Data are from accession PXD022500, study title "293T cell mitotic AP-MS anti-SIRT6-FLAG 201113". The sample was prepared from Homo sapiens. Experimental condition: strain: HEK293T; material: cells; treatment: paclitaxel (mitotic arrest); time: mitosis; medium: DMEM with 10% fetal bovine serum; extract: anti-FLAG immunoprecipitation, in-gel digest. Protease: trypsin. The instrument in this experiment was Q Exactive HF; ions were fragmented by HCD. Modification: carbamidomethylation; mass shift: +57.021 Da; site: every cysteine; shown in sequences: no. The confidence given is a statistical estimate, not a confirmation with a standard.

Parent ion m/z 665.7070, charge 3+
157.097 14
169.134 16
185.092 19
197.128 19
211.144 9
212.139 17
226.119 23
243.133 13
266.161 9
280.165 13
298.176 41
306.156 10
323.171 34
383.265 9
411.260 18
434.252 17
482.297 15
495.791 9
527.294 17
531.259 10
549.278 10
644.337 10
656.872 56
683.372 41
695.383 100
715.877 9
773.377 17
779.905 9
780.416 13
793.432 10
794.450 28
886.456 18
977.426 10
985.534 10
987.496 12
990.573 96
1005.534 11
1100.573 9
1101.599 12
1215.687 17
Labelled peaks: [(527.294, "y4"), (695.383, "y6"), (794.450, "y7"), (990.573, "y9"), (495.791, "y9++"), (1215.687, "y11"), (656.872, "y12++"), (185.092, "b2"), (298.176, "b3"), (411.260, "b4"), (482.297, "b5"), (683.372, "b8"), (1005.534, "b11"), (1101.599, "y10-NH3"), (280.165, "b3-H2O"), (157.097, "a2"), (383.265, "a4"), (169.134, "internal-PV-CO"), (197.128, "internal-PV"), (211.144, "internal-PL"), (226.119, "internal-PQ"), (266.161, "internal-HK"), (306.156, "internal-PAH"), (323.171, "internal-PPQ"), (434.252, "internal-PAHK"), (549.278, "internal-PAHKD")]
First choice: SPLLAGGSPPQPVVPAHKDK, probability 98%
Formula: C90H147N25O26; Calculated mass: 1994.0949 Da; Mass error: +2.1 ppm; Matched intensity: 80%; Bonds covered: 10 of 19; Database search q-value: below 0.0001; Protein match: Nucleoporin NUP35 (NUP35, Q8NFH5); Residues: 66-85; Species: Homo sapiens; Observed mass: 1994.099 Da; Order not fixed by the main ion series: S1-P2, G6-S8, P10-Q11, P12-V13, P15-A16, H17-K20